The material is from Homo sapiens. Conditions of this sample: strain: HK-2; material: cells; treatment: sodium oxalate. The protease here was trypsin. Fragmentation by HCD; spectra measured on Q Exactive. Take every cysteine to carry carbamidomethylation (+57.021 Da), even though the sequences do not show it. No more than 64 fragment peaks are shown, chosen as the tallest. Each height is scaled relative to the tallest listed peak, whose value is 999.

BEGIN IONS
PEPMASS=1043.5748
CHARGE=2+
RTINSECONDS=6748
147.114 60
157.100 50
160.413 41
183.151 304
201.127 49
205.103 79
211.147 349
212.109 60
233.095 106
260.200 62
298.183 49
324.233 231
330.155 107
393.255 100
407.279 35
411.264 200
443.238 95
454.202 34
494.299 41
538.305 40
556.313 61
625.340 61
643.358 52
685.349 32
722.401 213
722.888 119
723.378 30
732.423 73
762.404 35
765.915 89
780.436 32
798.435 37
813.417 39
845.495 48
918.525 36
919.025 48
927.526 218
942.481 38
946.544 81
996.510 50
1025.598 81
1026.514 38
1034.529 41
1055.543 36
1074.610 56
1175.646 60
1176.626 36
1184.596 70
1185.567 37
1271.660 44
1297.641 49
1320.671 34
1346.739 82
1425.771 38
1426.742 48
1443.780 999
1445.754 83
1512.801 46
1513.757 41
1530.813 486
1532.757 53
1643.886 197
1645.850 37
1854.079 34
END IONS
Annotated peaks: 147.114 (y1) | 260.200 (y2) | 732.423 (y6) | 845.495 (y7) | 946.544 (y8) | 1074.610 (y9) | 1175.646 (y10) | 1346.739 (y12) | 1443.780 (y13) | 722.401 (y13(2+)) | 1530.813 (y14) | 765.915 (y14(2+)) | 1643.886 (y15) | 927.526 (y17(2+)) | 233.095 (b2) | 330.155 (b3) | 443.238 (b4) | 556.313 (b5) | 643.358 (b6) | 1271.660 (y11-H2O) | 1425.771 (y13-H2O) | 1426.742 (y13-NH3) | 1512.801 (y14-H2O) | 1513.757 (y14-NH3) | 918.525 (y17-H2O(2+)) | 919.025 (y17-NH3(2+)) | 538.305 (b5-H2O) | 625.340 (b6-H2O) | 205.103 (a2) | 183.151 (PI-CO internal) | 201.127 (LS internal) | 211.147 (PI internal) | 324.233 (PIL internal) | 411.264 (PILS internal)
Putative IDs:
1) TMPILSPGNTQTLTELELK [99%]
Molecular formula: C91H156N22O31S | Precursor error: +15.5 ppm | Backbone bonds with an ion: 13 of 18 | Taxon: Homo sapiens | Neutral mass: 2085.135 Da